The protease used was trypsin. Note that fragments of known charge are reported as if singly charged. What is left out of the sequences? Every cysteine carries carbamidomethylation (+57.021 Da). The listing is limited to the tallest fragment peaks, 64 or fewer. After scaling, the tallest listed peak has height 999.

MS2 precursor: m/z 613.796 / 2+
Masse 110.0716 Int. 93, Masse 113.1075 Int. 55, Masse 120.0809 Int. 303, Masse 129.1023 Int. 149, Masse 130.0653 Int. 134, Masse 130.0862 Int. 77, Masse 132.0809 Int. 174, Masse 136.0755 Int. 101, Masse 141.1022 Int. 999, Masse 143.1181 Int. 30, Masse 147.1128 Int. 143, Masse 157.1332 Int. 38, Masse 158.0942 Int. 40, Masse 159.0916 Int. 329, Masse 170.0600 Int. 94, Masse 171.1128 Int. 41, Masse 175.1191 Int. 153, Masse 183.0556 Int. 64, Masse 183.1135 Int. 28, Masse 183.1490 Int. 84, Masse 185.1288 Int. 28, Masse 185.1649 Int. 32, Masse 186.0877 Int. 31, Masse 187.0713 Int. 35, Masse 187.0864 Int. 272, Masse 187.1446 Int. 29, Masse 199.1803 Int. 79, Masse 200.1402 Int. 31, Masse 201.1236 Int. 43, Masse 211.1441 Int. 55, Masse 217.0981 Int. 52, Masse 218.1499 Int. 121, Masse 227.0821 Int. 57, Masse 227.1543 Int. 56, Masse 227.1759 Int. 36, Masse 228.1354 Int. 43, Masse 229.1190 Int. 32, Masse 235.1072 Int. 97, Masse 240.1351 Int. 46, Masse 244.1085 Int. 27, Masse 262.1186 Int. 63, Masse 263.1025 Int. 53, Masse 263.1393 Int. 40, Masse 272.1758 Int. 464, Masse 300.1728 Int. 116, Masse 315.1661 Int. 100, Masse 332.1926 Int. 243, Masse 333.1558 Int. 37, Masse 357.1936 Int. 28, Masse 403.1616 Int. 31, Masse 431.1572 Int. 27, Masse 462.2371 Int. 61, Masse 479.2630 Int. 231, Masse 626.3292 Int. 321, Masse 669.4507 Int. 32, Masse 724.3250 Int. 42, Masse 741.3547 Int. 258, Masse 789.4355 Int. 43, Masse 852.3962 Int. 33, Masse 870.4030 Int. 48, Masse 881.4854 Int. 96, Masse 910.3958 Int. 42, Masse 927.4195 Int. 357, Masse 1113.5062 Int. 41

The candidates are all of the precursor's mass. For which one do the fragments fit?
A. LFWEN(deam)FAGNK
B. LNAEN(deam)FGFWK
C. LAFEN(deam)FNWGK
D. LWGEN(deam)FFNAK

The answer is D, LWGEN(deam)FFNAK.

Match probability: 0.99
Annotation:
120.0809 immonium F
129.1023 y1-H2O+
130.0862 y1-NH3+
147.1128 y1+
158.0942 internal NA-CO
159.0916 immonium W
186.0877 internal NA
187.0713 internal GE
200.1402 y2-H2O+
201.1236 y2-NH3+
218.1499 y2+
235.1072 internal N(deam)F-CO
244.1085 internal WG
262.1186 internal FN
263.1025 internal N(deam)F
272.1758 a2+
300.1728 b2+
315.1661 y3-NH3+
332.1926 y3+
333.1558 internal FNA
357.1936 b3+
462.2371 y4-NH3+
479.2630 y4+
626.3292 y5+
724.3250 y6-NH3+
741.3547 y6+
852.3962 y7-H2O+
870.4030 y7+
910.3958 y8-NH3+
927.4195 y8+
1113.5062 y9+